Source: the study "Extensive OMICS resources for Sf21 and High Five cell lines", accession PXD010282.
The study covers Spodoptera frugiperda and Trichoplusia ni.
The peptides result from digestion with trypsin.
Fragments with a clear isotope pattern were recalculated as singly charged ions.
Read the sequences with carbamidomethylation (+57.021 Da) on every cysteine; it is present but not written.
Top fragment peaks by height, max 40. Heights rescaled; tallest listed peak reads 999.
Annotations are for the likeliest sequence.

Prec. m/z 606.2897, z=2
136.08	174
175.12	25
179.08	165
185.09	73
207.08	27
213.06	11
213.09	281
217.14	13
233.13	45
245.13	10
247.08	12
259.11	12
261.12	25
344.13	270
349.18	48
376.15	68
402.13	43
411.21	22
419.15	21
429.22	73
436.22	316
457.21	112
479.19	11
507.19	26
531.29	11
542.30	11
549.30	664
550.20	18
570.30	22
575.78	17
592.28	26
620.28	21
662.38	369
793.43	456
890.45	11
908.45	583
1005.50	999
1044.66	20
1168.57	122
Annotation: 175.12 (y1 +R), 349.18 (y3 +SS), 436.22 (y4 +S), 549.30 (y5 +L), 662.38 (y6 +I), 793.43 (y7 +M), 908.45 (y8 +D), 1005.50 (y9 +P), 207.08 (b1 +[+43.0058]-Y), 419.15 (b3 +PD), 531.29 (y5-H2O), 179.08 (a1), 185.09 (int(PD-CO)), 213.09 (int(PD)), 217.14 (int(MI-CO)), 245.13 (int(MI)), 247.08 (int(DM)), 344.13 (int(PDM)), 457.21 (int(PDMI)), 570.30 (int(PDMIL)), 136.08 (imm. Y)
Possible peptides: {"[+43.0058]-YPDMILSSSR": 0.85}
Monoisotopic mass: 1210.5652 Da
Backbone bonds with an ion: 8 of 9
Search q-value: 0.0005
Source protein: Small ribosomal subunit protein RACK1 (LOC118272196, A0A2H1WAA4)
Residues: 27-36
Observed mass: 1210.565 Da